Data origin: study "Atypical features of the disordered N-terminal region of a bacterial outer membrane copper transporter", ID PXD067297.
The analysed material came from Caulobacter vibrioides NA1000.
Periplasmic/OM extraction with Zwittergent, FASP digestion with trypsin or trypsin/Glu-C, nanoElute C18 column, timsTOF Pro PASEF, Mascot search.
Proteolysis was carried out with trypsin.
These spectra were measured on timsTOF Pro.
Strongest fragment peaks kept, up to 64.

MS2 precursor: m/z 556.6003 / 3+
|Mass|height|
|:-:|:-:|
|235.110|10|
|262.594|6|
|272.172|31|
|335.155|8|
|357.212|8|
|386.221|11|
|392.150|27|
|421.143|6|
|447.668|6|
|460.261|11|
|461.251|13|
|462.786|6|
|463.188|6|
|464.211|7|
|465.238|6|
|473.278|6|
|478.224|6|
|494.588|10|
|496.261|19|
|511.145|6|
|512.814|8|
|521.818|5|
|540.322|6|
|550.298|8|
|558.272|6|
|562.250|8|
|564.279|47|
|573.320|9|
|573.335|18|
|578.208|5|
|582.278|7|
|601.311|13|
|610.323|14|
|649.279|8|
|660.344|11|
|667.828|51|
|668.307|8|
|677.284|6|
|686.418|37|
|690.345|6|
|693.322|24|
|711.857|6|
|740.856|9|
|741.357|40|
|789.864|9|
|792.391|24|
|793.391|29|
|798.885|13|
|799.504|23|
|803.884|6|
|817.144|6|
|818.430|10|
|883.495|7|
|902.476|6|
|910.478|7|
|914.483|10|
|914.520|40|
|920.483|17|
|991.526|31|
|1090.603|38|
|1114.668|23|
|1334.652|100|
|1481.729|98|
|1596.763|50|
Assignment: ADFDEVAKVEYEPR
Est. probability: 0.99
Mods: none
Formula: C74H110N18O26
Share of listed intensity explained: 58%
Peak annotations: 272.172 y2; 564.279 y4; 693.322 y5; 792.391 y6; 920.483 y7; 991.526 y8; 496.261 y8++; 1090.603 y9; 610.323 y10++; 1334.652 y11; 667.828 y11++; 1481.729 y12; 741.357 y12++; 1596.763 y13; 798.885 y13++; 578.208 b5; 677.284 b6; 902.476 y7-H2O; 601.311 y10-H2O++; 789.864 y13-H2O++; 357.212 internal KVE